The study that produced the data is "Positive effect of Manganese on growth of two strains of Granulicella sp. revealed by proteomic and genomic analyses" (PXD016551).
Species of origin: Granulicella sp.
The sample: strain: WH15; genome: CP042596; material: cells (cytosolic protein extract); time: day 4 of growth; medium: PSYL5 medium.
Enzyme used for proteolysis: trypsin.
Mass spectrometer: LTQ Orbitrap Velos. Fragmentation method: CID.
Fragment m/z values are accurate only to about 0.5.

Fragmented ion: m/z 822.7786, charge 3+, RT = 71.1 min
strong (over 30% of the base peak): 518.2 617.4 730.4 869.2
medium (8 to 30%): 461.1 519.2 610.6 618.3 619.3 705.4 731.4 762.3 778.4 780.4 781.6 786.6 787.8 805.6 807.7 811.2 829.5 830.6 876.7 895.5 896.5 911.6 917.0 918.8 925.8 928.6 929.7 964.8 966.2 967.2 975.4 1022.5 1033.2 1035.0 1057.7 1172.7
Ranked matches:
1. (-17.03)-QALKDAGIDASKIDEVVLVGGQTR: 99%
Modified residues: cyclisation to pyroglutamate on the N-terminus | Theoretical neutral mass: 2465.3126 Da | Matched intensity: 73% | Cleavages seen: 12 of 23 | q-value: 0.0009 | Source protein: Chaperone protein DnaK (dnaK, A0A7W7ZFR0) | Position in protein: 316-339 | Measured neutral mass: 2465.314 Da
Labelled peaks: y(4) (461.1) | y(5) (518.2) | y(6) (617.4) | y(7) (730.4) | y(8) (829.5) | y(9) (928.6) | y(10) (1057.7) | y(11) (1172.7) | y(15)^2 (786.6) | y(19)^2 (964.8) | y(20)^2 (1022.5) | b(8) (780.4) | b(9) (895.5) | b(14)^2 (705.4) | b(17)^2 (869.2) | b(18)^2 (925.8) | b(19)^2 (975.4) | b(8)-H2O or y(22)^3 (762.3) | b(19)-H2O^2 or b(10) (966.2) | y(5) iso1 (519.2) | y(6) iso1 (618.3) | y(7) iso1 (731.4) | y(8) iso1 (830.6) | b(9) iso1 (896.5)